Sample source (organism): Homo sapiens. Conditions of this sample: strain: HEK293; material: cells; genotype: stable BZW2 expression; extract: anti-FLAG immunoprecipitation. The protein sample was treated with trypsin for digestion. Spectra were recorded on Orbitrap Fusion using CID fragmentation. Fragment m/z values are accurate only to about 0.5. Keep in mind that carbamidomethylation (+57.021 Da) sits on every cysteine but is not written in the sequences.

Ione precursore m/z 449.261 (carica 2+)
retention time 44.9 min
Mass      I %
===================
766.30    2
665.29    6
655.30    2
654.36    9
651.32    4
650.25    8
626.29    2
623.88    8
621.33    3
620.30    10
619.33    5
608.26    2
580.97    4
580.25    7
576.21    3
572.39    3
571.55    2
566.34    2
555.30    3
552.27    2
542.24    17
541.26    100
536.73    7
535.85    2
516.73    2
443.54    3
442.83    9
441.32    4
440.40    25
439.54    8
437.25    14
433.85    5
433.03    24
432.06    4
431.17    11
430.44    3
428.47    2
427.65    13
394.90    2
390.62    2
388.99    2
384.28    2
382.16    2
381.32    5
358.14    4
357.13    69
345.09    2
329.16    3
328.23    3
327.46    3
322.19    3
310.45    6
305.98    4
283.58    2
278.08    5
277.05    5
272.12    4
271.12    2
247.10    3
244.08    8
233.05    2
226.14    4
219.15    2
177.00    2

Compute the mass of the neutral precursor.
896.507 Da [(m/z − 1.00728) × 2].

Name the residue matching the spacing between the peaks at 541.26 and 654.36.
The separation is 113.10, consistent with leucine or isoleucine (L/I) at residue mass 113.08.

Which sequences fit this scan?
[Carbamyl]-SILPTAPR (very likely, 90%)

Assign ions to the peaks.
226.14: b2-H2O
244.08: b2
272.12: y2
329.16: a3
357.13: b3
358.14: b3 iso1
440.40: p-H2O 2+
541.26: y5
542.24: y5 iso1
555.30: b5
608.26: b6-H2O
626.29: b6
654.36: y6
655.30: y6 iso1

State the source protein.
Eukaryotic translation initiation factor 4B (EIF4B, P23588), residues 71 to 78.

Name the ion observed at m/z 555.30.
m/z 555.30 is identified as b5, representing the first 5 residues (SILPT), charge 1+.

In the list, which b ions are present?
b2, b3, b5 and b6.